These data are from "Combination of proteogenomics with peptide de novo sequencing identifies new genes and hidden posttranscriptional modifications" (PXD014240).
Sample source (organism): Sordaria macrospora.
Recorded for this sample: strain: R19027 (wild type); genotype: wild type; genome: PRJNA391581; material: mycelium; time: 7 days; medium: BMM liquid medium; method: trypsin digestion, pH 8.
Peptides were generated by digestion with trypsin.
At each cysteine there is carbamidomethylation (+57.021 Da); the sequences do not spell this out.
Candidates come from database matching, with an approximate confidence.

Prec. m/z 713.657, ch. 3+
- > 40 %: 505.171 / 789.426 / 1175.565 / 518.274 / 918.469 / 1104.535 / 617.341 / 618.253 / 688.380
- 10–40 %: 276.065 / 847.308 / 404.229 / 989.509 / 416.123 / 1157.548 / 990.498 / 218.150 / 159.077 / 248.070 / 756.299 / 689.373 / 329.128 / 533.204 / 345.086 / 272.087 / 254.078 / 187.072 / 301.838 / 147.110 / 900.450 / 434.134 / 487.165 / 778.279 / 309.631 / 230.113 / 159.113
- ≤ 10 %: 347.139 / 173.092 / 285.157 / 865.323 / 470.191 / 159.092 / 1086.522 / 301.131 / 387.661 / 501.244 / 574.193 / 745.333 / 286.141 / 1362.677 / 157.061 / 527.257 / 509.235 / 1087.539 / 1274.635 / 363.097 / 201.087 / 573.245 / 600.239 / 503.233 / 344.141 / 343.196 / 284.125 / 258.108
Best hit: DCSAAICSVADAETAVNWAK
Estimated probability: 99%
Modifications: only the fixed ones | Elemental formula: C88H139N25O33S2 | Monoisotopic mass: 2137.9409 Da | Cleavages seen: 17 of 19 | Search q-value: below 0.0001 | Measured neutral mass: 2137.949 Da
Explained peaks:
218.150,y2
404.229,y3
518.274,y4
617.341,y5
688.380,y6
789.426,y7
918.469,y8
989.509,y9
1104.535,y10
1175.565,y11
1274.635,y12
276.065,b2
363.097,b3
434.134,b4
505.171,b5
618.253,b6
778.279,b7
865.323,b8
501.244,y4-NH3
900.450,y8-H2O
1086.522,y10-H2O
345.086,b3-H2O
416.123,b4-H2O
487.165,b5-H2O
600.239,b6-H2O
847.308,b8-H2O
248.070,a2
159.077,internal SA
173.092,internal TA
187.072,internal AD
201.087,internal AE
230.113,internal SAA
258.108,internal ADA
285.157,internal AVN
286.141,internal VAD
301.131,internal NW
329.128,internal CSV-H2O
343.196,internal SAAI
347.139,internal CSV
159.092,imm W